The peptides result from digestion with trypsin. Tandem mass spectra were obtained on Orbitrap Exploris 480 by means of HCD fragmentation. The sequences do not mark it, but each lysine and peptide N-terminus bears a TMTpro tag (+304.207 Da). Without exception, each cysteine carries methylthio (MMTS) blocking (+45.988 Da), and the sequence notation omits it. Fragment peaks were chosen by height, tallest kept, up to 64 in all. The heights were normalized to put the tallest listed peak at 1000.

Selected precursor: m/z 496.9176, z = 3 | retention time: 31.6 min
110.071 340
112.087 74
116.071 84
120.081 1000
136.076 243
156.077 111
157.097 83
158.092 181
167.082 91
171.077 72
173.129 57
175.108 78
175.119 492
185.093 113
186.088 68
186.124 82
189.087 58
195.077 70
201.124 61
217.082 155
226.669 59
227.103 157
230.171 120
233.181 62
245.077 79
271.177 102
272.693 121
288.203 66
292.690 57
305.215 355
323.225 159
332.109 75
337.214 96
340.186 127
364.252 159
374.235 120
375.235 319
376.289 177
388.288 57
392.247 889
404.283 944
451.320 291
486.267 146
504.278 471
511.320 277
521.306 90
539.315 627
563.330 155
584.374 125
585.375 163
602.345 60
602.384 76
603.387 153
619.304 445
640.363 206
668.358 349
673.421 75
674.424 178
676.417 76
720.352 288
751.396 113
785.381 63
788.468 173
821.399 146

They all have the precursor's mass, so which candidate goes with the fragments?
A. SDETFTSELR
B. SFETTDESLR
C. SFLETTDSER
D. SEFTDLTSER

The peptide is SFETTDESLR (B). b and y ions matched to peaks: 4 for A, 10 for B, 3 for C and 5 for D.

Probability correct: 99%
Interpreted peaks:
y1	175.119
y2	288.203
y3	375.235
y4	504.278
y5	619.304
y6	720.352
y7	821.399
b1	392.247
b2	539.315
b3	668.358
y1-17	158.092
y2-17	271.177
y4-18	486.267
b2-18	521.306
b4-18	751.396
a1	364.252
a2	511.320
a3	640.363
int(SL-28)	173.129
int(TD-28)	189.087
int(SL)	201.124
int(TD)	217.082
int(DE)	245.077
int(DES)	332.109
imm(R-17)	112.087
imm(F)	120.081
intact tag	305.215